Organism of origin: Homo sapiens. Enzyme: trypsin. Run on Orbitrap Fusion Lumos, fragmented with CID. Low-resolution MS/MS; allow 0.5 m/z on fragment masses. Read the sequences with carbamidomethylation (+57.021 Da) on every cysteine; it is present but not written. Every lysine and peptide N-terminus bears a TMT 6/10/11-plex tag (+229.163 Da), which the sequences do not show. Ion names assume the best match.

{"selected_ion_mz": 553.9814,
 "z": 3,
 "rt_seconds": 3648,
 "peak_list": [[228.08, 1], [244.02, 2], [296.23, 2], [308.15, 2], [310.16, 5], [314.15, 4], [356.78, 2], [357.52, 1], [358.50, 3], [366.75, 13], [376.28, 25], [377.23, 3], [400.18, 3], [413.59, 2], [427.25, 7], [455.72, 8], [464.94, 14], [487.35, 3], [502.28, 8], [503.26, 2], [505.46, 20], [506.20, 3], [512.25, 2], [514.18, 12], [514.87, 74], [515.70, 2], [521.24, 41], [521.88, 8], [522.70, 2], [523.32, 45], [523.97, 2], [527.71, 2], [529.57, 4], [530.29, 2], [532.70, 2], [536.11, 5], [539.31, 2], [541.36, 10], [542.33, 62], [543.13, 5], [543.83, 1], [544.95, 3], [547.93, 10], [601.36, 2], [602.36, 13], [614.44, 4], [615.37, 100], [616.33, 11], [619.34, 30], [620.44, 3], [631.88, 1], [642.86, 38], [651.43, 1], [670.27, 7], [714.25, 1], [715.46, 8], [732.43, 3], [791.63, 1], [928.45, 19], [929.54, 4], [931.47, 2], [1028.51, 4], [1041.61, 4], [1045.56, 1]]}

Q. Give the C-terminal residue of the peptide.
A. K (lysine).

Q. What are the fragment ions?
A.
y1 +K 376.28
y2 +E 505.46
y3 +N 619.34
y3^2 310.16
y4 +L 732.43
y4^2 366.75
y7 +PSE 1045.56
y7^2 523.32
b3 +NSA 502.28
b5^2 +IP 356.78
b6^2 +S 400.18
b7 +E 928.45
b7^2 464.94
b8 +L 1041.61
b8^2 521.24
b10^2 +NE 642.86
y2-H2O 487.35
y3-NH3 602.36
y4-NH3 715.46
y6-NH3 931.47
y7-NH3 1028.51
b7-H2O^2 455.72
b4 or y9^2 615.37
p-H2O^3 547.93
y1 13C 377.23
b3 13C 503.26
y3 13C 620.44
b7 13C 929.54

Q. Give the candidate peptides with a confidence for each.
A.
* NSAIPSELNEK | 99%

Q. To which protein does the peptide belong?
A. Optineurin (OPTN, Q96CV9), residues 341 to 351.

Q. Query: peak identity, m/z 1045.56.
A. The annotation at m/z 1045.56 is y7, which stands for the last 7 residues (PSELNEK), charge 1+.

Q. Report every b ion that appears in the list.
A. b3, b5, b6, b7, b8 and b10.

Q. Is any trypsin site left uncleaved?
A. None.